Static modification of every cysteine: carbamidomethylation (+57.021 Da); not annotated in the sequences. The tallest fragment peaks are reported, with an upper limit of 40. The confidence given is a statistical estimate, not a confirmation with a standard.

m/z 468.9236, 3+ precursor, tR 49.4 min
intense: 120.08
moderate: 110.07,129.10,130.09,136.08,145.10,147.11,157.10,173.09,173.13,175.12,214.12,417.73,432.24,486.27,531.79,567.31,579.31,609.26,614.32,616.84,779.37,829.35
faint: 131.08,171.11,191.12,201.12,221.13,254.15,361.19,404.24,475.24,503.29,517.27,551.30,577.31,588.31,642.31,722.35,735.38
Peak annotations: 120.08 is F immonium; 145.10 is a2; 171.11 is internal VA; 173.09 is b2; 173.13 is internal TV-28; 175.12 is y1; 201.12 is internal TV; 254.15 is b3-18; 417.73 is y7^2+; 432.24 is internal FRAG; 475.24 is y8^2+; 531.79 is y9^2+; 567.31 is y10^2+; 616.84 is y11^2+
Match: ATVALDEVFRAGR (99%)
PTMs: none
Chemical formula: C61H101N19O19
Theoretical neutral mass: 1403.7521 Da
Share of listed intensity explained: 49%
Cleavages seen: 6 of 12
Residues whose order the peaks leave open: A1-T2, E7-G12

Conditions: Organisms in this study: Homo sapiens and Mus musculus. Conditions of this sample: strain: C57BL/6; material: cerebellum; genotype: wild type; extract: whole tissue lysate (8 M urea); method: Orbitrap Exploris 480. Protease: trypsin. The technique used to fragment the peptides was HCD.